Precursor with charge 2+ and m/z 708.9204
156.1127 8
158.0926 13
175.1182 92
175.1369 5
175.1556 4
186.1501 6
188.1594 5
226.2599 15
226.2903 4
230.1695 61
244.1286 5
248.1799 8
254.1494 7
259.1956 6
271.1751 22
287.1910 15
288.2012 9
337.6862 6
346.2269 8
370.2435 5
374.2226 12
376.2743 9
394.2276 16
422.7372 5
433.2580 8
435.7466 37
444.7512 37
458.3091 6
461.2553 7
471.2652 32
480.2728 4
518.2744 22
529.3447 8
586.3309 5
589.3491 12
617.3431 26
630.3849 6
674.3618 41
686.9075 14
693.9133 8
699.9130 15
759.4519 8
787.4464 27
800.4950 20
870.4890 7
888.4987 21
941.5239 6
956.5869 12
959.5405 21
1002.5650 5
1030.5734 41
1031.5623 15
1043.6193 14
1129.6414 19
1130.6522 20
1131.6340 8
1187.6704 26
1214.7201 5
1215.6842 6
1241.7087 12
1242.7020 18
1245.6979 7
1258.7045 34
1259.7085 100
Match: (tmt)-GSSGVGLTAAVLR
ID confidence: confident
Modifications: a TMT 6/10/11-plex tag on the N-terminus
Molecular formula: C58[13C]4H110N17[15N]O19
Theoretical neutral mass: 1415.8299 Da
Bond coverage: 12 of 12
Protein: DNA replication licensing factor MCM7 (MCM7, P33993)
Precursor neutral mass: 1415.826 Da
Order not fixed by the main ion series: none
Annotation: 158.09 [y1-NH3] | 175.12 [y1] | 230.17 [whole tag] | 244.13 [int(SGV)] | 259.20 [a1] | 271.18 [y2-NH3] | 287.19 [b1] | 288.20 [y2] | 346.23 [a2] | 370.24 [y3-NH3] | 374.22 [b2] | 433.26 [a3] | 458.31 [y4] | 461.26 [b3] | 518.27 [b4] | 529.34 [y5] | 589.35 [a5] | 617.34 [b5] | 630.38 [y6] | 674.36 [b6] | 699.91 [prec-H2O(2+)] | 759.45 [a7] | 787.45 [b7] | 800.50 [y8] | 870.49 [b8-H2O] | 888.50 [b8] | 941.52 [b9-H2O] | 956.59 [y10] | 959.54 [b9] | 1030.57 [b10] | 1043.62 [y11] | 1129.64 [b11] | 1130.65 [y12]

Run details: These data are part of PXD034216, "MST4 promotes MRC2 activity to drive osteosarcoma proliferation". The sample comes from Homo sapiens. The sample: strain: SaOS-2; material: osteosarcoma cells; tmt mix: MST4 overexpression and empty vector control, three replicates each. Proteins were cut into peptides with trypsin. Mass spectrometer: Orbitrap Fusion. Fragmentation method: HCD.